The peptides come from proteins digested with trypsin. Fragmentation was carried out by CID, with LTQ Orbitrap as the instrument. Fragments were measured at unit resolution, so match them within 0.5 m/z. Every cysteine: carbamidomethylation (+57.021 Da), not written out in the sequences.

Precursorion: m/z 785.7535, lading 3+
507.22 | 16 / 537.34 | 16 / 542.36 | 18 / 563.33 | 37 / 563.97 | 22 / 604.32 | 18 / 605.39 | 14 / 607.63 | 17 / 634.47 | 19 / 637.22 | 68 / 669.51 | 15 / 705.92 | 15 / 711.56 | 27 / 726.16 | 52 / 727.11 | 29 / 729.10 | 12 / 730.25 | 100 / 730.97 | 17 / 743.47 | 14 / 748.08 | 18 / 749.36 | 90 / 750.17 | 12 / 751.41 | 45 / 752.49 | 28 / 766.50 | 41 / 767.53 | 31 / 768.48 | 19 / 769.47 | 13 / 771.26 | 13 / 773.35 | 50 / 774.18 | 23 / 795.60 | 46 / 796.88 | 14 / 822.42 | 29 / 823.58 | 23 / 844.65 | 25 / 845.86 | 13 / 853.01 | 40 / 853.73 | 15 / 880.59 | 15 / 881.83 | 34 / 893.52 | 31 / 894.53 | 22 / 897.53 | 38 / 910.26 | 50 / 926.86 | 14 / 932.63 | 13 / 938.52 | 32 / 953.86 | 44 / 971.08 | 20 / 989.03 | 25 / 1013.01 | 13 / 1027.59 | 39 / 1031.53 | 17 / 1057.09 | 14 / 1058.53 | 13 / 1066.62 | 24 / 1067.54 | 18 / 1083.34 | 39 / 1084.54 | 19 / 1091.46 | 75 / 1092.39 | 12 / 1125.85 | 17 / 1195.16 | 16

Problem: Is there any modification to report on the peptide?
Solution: None to report.

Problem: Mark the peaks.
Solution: 537.34: y4, 766.50: y6 +DN, 897.53: y7 +M, 1083.34: y8 +W, 729.10: y11++ +IIF, 634.47: b6, 507.22: b10++, 1125.85: b11 +I, 563.33: b11++, 637.22: b12++ +F, 730.25: b13++ +W, 795.60: b14++ +M, 853.01: b15++ +D, 910.26: b16++ +N, 953.86: b17++ +S, 1091.46: b19++ +FQ

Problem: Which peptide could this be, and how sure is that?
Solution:
- RPPIGLPPAIIFWMDNSFQR (99%)